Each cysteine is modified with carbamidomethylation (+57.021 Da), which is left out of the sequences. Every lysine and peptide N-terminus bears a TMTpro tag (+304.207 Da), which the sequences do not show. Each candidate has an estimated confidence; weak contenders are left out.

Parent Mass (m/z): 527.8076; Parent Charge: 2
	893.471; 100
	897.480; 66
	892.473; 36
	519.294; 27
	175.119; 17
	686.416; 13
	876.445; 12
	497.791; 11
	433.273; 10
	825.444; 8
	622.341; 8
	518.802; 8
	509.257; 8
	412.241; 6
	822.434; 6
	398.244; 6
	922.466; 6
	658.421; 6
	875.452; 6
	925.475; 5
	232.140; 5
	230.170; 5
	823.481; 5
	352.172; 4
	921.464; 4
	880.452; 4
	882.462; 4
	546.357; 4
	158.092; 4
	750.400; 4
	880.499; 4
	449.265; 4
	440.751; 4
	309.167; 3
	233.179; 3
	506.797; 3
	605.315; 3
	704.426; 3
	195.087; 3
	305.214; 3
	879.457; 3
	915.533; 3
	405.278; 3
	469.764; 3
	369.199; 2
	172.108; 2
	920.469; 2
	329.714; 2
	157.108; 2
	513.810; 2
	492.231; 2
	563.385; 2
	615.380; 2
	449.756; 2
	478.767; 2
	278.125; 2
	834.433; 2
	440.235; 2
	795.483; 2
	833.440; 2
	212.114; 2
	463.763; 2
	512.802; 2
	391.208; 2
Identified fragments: 175.119 y1 | 232.140 y2 | 369.199 y3 | 440.235 y4 | 509.257 y5 | 622.341 y6 | 433.273 b1 | 546.357 b2 | 615.380 b3 | 686.416 b4 | 823.481 b5 | 412.241 b5(2+) | 880.499 b6 | 440.751 b6(2+) | 157.108 y1-18 | 158.092 y1-17 | 352.172 y3-17 | 492.231 y5-17 | 605.315 y6-17 | 405.278 a1 | 658.421 a4 | 795.483 a5 | 518.802 precursor-18(2+) | 519.294 precursor-17(2+) | 278.125 int S(-h2o)AH | 391.208 int IS(-h2o)AH | 305.214 tag ion
Peptide matches:
1. QIS(-h2o)AHGR (confidence 0.90)
Chemical formula: C39[13C]7H76N14[15N]2O12 | Share of listed intensity explained: 32% | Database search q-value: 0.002 | Organism: Homo sapiens | Measured neutral mass: 1053.601 Da

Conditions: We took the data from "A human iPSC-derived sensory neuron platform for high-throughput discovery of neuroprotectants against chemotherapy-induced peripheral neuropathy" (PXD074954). The analysed material came from Homo sapiens. Sample conditions: run type: fraction series; extract: Fe-NTA phosphopeptide enrichment; fraction: 21. Protein cleavage by trypsin. Acquisition: HCD on Orbitrap Ascend.